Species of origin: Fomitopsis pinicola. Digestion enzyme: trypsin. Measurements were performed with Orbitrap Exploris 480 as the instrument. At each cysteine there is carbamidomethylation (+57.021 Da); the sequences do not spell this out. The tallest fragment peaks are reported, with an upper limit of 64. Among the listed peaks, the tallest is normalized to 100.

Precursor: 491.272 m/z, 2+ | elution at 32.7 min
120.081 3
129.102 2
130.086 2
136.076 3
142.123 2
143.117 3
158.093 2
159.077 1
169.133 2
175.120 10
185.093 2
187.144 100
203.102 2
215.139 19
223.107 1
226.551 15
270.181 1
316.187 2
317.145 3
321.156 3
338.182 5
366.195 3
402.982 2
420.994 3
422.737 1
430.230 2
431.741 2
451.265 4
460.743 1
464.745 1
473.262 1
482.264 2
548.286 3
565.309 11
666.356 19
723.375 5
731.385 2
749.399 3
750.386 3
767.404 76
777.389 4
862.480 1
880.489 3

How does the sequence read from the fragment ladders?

The neutral mass of the precursor (m/z 491.272, 2+) is 980.529 Da.

y ions in order from the C-terminus, measured from water plus a proton (19.018):
y1 175.120: +156.102 = R
y2 338.182: +163.062 = Y
y3 451.265: +113.083 = L/I
y4 565.309: +114.044 = N
y5 666.356: +101.047 = T
y6 767.404: +101.048 = T
y7 880.489: +113.085 = L/I
From the last y ion to the intact peptide (MH+): 101.05 = T

b ions: N-terminus first, starting mass one proton (1.007):
b2 215.139: +214.132 = a gap, perhaps L/I + T
b3 316.187: +101.048 = T

Peptide matched to the spectrum: TLTTNLYR, computed mass 980.529 Da. The ladders do not distinguish L from I.

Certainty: almost certain, 99%
Explained peaks:
y(1): 175.120
y(2): 338.182
y(3): 451.265
y(4): 565.309
y(5): 666.356
y(6): 767.404
y(7): 880.489
b(2): 215.139
b(3): 316.187
y(1)-NH3: 158.093
y(2)-NH3: 321.156
y(4)-NH3: 548.286
y(6)-H2O: 749.399
y(7)-H2O: 862.480
y(7)-H2O^2+: 431.741
a(2): 187.144
prec-H2O^2+: 482.264
internal-TT-H2O: 185.093
internal-TT: 203.102
internal-TTN: 317.145
internal-LTTN: 430.230
immonium Y: 136.076